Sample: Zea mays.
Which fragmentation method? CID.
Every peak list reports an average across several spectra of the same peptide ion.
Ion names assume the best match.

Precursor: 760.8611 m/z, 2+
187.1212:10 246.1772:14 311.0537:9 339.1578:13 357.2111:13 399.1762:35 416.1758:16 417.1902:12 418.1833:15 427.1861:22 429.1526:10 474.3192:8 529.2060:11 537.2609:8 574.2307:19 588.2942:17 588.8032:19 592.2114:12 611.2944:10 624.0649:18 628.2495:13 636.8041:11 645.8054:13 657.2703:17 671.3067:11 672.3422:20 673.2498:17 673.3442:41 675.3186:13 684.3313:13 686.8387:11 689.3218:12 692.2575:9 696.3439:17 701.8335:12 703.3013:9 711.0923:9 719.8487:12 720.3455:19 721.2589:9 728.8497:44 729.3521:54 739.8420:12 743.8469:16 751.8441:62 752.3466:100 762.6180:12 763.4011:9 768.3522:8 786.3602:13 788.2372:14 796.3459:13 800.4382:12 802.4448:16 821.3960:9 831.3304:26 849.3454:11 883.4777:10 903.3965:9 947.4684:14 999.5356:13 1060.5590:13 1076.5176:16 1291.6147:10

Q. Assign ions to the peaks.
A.
y2+ +VK	246.18
y6+	672.34
y7+ +K	800.44
y8+ +M(ox)	947.47
y9+ +E	1076.52
y10++ +V	588.29
y11++ +D	645.81
b5+	574.23
b6+ +M(ox)	721.26
b7+ +K	849.35
y3-H2O+	357.21
y8-CH4SO+	883.48
y11-H2O++	636.80
b6-CH4SO+	657.27
b7-H2O+	831.33
b7-H2O++	416.18
precursor-CH4SO++	728.85
precursor-H2O++	751.84
precursor-NH3++	752.35
y10++ 13C	588.80
precursor-CH4SO++ 13C	729.35

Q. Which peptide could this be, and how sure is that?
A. ETDVEM(ox)KPAEEVK - 99%

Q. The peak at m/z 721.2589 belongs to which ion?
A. That's b6+ at m/z 721.2589, in other words the first 6 residues (ETDVEM), charge 1+.

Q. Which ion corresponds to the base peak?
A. At m/z 752.3466: precursor-NH3++, corresponding to the whole peptide after loss of ammonia.